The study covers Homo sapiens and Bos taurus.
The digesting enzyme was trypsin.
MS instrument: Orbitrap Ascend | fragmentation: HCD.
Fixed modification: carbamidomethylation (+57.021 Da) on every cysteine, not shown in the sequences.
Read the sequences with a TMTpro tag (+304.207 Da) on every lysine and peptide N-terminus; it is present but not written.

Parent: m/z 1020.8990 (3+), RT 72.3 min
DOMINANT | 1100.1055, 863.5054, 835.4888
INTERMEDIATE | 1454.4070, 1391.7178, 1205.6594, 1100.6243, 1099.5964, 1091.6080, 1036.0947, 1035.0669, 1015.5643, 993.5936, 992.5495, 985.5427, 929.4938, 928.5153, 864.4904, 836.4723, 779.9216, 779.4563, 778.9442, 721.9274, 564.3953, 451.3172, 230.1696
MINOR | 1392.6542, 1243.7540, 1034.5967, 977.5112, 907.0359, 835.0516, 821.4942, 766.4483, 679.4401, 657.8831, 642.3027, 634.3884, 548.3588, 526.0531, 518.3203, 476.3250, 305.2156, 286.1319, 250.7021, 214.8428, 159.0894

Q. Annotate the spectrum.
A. 451.3172 = y(1); 564.3953 = y(2); 679.4401 = y(3); 766.4483 = y(4); 863.5054 = y(5); 992.5495 = y(6); 1091.6080 = y(7); 1205.6594 = y(8); 1391.7178 = y(9); 476.3250 = b(3)^2; 1243.7540 = b(5); 657.8831 = b(6)^2; 721.9274 = b(7)^2; 778.9442 = b(8)^2; 835.4888 = b(9)^2; 928.5153 = b(10)^2; 985.5427 = b(11)^2; 1035.0669 = b(12)^2; 1099.5964 = b(13)^2; 159.0894 = immonium W; 1100.1055 = b(13)^2 isotope

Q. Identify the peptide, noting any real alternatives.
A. TIKEYAQNIWNVEPSDLK (confident, 99%)

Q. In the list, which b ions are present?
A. b3, b5, b6, b7, b8, b9, b10, b11, b12 and b13.